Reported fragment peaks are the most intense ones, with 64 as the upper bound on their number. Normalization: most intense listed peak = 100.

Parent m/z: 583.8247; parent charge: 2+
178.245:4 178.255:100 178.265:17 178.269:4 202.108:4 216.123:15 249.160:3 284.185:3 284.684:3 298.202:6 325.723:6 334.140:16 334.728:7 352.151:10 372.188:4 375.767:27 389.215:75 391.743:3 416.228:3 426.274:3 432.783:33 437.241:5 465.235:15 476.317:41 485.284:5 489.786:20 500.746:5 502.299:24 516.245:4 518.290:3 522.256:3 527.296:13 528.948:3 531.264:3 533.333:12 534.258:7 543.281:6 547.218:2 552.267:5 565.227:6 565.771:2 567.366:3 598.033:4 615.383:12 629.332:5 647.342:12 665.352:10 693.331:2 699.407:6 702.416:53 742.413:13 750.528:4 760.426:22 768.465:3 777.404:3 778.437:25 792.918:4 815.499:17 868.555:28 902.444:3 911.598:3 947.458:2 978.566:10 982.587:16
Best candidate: STYISILNQK
Reliability: 99%
Molecular formula: C52H87N13O17 | Calculated monoisotopic mass: 1165.6343 Da | Mass error: +0.5 ppm | Explained intensity: 43% | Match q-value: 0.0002 | Observed mass: 1165.635 Da
Ion assignments:
y3: 389.215
y6: 702.416
b7: 778.437
y4: 502.299
b7-H2O: 760.426
y8++: 489.786
y7: 815.499
b3-H2O: 334.140
b4: 465.235
b6-H2O: 647.342
y5: 615.383
b6: 665.352
b3: 352.151
y8: 978.566
b5-H2O: 534.258
b5: 552.267
a4: 437.241
y3-NH3: 372.188

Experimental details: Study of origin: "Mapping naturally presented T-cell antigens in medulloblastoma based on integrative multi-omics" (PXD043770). The sample was sourced from Homo sapiens. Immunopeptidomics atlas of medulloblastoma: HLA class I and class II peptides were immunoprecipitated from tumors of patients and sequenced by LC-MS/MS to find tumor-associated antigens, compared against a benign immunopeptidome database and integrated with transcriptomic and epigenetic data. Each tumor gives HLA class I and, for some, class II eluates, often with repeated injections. Recorded for this sample: material: brain tumor tissue; clinical group: medulloblastoma; extract: HLA class I immunoprecipitation (W6/32). Prep note: protease digestion skipped. Instrument used: Orbitrap Fusion Lumos. Fragmentation used: CID.